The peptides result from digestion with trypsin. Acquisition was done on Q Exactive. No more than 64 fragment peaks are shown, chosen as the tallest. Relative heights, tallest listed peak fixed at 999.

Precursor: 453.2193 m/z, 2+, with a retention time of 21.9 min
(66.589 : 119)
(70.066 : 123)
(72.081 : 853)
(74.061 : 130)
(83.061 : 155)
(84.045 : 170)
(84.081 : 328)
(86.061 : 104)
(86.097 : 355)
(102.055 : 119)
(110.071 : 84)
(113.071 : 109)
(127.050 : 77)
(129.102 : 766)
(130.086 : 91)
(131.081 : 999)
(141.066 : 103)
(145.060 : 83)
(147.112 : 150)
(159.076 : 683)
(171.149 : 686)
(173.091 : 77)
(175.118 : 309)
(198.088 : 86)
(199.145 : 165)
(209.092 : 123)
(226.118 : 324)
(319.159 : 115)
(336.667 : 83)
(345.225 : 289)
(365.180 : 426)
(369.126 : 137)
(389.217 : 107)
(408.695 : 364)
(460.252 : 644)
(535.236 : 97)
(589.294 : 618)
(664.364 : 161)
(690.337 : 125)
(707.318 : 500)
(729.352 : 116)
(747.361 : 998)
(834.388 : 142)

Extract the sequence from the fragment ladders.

At charge 2+, a precursor m/z of 453.2193 gives a neutral mass of 904.424 Da.

From a start of water plus a proton (19.018), the y ions read from the C-terminal end:
y1 175.118: +156.100 = R
y3 345.225: +170.107 = a gap that may be A + V, or G + L/I (this step gives no order)
y4 460.252: +115.027 = D
y5 589.294: +129.042 = E
y6 690.337: +101.043 = T
y7 747.361: +57.024 = G
y8 834.388: +87.027 = S
End of the y ladder to MH+: 71.04 = A

Putting the steps together: ASGTED(170.107 Da)R. This is not a full sequence.

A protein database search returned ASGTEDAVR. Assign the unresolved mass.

- AV: calculated 170.106, observed 170.107
Total: 904.425 Da calculated, 904.424 Da from the precursor.

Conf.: near certain, 99%
Peak identities:
y1: 175.118
y3: 345.225
y4: 460.252
y5: 589.294
y6: 690.337
y7: 747.361
y8: 834.388
b2: 159.076
y6-H2O^2: 336.667
y7-H2O: 729.352
y7-H2O^2: 365.180
y8-H2O^2: 408.695
b2-H2O: 141.066
b3-H2O: 198.088
a2: 131.081
internal SG-H2O: 127.050
internal SG: 145.060
Imm-V: 72.081
Imm-T: 74.061
Imm-E-H2O: 84.045
Imm-E: 102.055